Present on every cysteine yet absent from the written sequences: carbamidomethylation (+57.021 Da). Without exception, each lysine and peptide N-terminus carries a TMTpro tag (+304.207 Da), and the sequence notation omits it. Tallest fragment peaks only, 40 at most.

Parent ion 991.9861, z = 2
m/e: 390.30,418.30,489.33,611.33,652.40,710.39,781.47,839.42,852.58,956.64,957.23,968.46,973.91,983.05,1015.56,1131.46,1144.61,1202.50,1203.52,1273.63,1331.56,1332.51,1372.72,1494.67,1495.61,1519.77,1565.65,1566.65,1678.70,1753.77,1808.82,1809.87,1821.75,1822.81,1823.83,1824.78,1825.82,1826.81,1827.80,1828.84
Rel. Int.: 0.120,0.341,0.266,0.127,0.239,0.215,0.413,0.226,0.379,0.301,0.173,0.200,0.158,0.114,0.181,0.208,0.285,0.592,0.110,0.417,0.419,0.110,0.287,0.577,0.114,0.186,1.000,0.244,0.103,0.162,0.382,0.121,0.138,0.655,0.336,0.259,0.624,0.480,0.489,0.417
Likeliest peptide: LAYEAYEEVFSSDR
Reliability: 99%
Other possibilities: none in contention
Elemental formula: C83[13C]7H132N18[15N]2O30
Backbone bonds with an ion: 11 of 13
Protein match: Transaldolase (tal, A0ABY3WP37)
Protein positions: 237-250
Species: Streptomyces formicae
Neutral mass: 1981.958 Da
Explained peaks:
  390.30 a1
  418.30 b1
  489.33 b2
  611.33 y5
  652.40 b3
  710.39 y6
  781.47 b4
  839.42 y7
  852.58 b5
  968.46 y8
  983.05 precursor-H2O(2+)
  1015.56 b6
  1131.46 y9
  1144.61 b7
  1202.50 y10
  1203.52 y10+i
  1273.63 b8
  1331.56 y11
  1332.51 y11+i
  1372.72 b9
  1494.67 y12
  1495.61 y12+i
  1519.77 b10
  1565.65 y13
  1566.65 y13+i
  1808.82 b13
  1809.87 b13+i

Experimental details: Derived from Streptomyces formicae. Proteolytic enzyme: trypsin. Instrument used: Orbitrap Eclipse. Fragmentation used: CID. Fragments were measured at unit resolution, so match them within 0.5 m/z.